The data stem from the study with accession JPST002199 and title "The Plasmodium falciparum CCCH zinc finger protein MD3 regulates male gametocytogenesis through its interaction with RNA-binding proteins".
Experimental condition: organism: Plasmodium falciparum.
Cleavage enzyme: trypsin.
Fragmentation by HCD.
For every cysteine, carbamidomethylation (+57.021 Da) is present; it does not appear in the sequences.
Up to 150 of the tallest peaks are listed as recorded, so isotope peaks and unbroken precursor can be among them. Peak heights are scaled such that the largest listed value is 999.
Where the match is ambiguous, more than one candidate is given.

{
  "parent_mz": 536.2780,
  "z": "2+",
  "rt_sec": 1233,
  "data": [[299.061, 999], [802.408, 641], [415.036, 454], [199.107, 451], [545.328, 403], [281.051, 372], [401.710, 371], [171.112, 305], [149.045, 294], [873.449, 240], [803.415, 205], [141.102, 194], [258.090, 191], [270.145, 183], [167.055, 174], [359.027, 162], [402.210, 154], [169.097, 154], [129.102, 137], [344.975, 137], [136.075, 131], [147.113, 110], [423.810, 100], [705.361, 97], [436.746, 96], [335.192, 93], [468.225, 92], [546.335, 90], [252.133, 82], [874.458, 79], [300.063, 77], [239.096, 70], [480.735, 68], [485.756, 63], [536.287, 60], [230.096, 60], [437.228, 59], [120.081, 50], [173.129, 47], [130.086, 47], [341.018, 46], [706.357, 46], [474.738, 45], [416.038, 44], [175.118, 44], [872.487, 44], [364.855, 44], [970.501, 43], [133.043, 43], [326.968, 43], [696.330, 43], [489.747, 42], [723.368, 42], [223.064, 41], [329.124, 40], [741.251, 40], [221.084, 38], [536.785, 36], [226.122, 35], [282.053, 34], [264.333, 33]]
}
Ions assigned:
m/z 147.11: y1 +K
m/z 335.19: y3 +ST
m/z 545.33: y5 +PL
m/z 705.36: y6 +C
m/z 802.41: y7 +P
m/z 401.71: y7^2+
m/z 873.45: y8 +A
m/z 437.23: y8^2+
m/z 970.50: y9 +P
m/z 485.76: y9^2+
m/z 199.11: b2 +TP
m/z 270.15: b3 +A
m/z 129.10: y1-H2O
m/z 130.09: y1-NH3
m/z 252.13: b3-H2O
m/z 171.11: a2
m/z 141.10: internal-PA-CO
m/z 169.10: internal-PA
m/z 230.10: internal-PC-CO
m/z 258.09: internal-PC
m/z 468.23: internal-PCPL
m/z 133.04: immonium C(cam)
m/z 402.21: y7^2+ isotope
m/z 546.34: y5 isotope
m/z 803.42: y7 isotope
m/z 874.46: y8 isotope
Candidate: TPAPCPLSTK (confident)
Mods: only the fixed ones
Precursor error: -1.5 ppm
Share of listed intensity explained: 53%
Bond coverage: 7 of 9
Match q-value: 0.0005
Neutral mass: 1070.541 Da
Residues the ladder does not order: P6-L7, S8-T9